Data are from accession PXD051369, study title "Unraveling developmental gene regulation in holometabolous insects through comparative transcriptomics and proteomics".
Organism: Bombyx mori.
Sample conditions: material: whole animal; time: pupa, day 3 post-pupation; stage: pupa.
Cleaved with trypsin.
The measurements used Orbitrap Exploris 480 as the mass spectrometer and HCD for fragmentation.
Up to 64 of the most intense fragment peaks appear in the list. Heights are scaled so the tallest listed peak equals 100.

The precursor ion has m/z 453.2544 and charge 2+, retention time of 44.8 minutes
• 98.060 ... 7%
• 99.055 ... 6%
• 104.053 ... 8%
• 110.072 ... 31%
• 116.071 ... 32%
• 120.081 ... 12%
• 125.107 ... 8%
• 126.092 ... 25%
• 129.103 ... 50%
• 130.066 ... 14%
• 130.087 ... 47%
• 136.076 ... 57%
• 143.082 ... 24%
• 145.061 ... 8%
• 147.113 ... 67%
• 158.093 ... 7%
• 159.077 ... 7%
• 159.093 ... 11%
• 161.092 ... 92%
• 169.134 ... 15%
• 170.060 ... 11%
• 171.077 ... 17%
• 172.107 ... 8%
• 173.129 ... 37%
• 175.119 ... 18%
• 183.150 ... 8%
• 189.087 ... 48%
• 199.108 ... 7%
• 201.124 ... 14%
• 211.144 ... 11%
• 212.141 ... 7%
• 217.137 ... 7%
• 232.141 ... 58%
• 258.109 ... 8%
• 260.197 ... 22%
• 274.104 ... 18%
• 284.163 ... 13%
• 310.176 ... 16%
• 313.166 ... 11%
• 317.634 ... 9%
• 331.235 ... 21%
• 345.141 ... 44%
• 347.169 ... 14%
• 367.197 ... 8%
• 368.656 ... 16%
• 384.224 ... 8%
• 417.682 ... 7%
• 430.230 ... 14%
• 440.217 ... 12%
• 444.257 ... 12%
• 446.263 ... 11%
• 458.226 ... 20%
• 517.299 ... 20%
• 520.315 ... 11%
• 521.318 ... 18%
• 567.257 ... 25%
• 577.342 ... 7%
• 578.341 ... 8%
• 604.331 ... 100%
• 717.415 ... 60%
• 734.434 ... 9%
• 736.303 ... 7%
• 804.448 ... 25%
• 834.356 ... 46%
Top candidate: TSLSADAIK (0.90)
PTMs: none
Formula: C38H68N10O15
Calculated mass: 904.4866 Da
Precursor mass error: +8.5 ppm
Cleavages seen: 8 of 8
Species: Bombyx mori
Neutral mass: 904.494 Da
Stretches of unproven order: none
Ions assigned: [(147.113, "y1"), (260.197, "y2"), (331.235, "y3"), (446.263, "y4"), (517.299, "y5"), (604.331, "y6"), (717.415, "y7"), (804.448, "y8"), (189.087, "b2"), (129.103, "y1-H2O"), (130.087, "y1-NH3"), (171.077, "b2-H2O"), (284.163, "b3-H2O"), (161.092, "a2"), (258.109, "internal-ADA"), (274.104, "internal-SAD"), (345.141, "internal-SADA")]